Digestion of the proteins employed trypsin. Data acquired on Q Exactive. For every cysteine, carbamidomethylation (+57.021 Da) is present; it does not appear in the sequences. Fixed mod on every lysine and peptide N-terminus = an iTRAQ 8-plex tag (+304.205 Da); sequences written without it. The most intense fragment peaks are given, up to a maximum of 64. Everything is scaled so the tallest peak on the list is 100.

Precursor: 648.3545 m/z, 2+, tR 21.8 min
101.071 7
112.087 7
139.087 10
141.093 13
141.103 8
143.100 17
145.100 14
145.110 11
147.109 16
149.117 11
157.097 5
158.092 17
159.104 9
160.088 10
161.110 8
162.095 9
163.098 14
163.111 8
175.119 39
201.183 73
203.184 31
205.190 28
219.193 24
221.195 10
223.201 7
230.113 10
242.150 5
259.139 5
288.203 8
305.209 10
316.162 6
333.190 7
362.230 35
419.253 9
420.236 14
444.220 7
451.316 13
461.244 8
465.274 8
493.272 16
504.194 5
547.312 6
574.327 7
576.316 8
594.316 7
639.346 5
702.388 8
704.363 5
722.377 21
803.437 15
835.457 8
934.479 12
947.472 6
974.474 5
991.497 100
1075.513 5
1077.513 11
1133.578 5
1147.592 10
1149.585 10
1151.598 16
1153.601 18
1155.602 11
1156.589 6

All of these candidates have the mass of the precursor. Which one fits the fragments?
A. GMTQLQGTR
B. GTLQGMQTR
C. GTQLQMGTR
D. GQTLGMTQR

A

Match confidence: high
Assigned peaks: imm Q = 101.071, imm R-NH3 = 112.087, y(1)-NH3 = 158.092, y(1) = 175.119, y(2)-NH3 = 259.139, cleaved tag = 305.209, y(3)-NH3 = 316.162, y(3) = 333.190, b(1) = 362.230, y(4)-NH3 = 444.220, y(4) = 461.244, a(2) = 465.274, b(2) = 493.272, y(5) = 574.327, b(3)-H2O = 576.316, b(3) = 594.316, precursor-H2O²⁺ = 639.346, y(6) = 702.388, b(4)-H2O = 704.363, b(4) = 722.377, y(7) = 803.437, b(5) = 835.457, y(8) = 934.479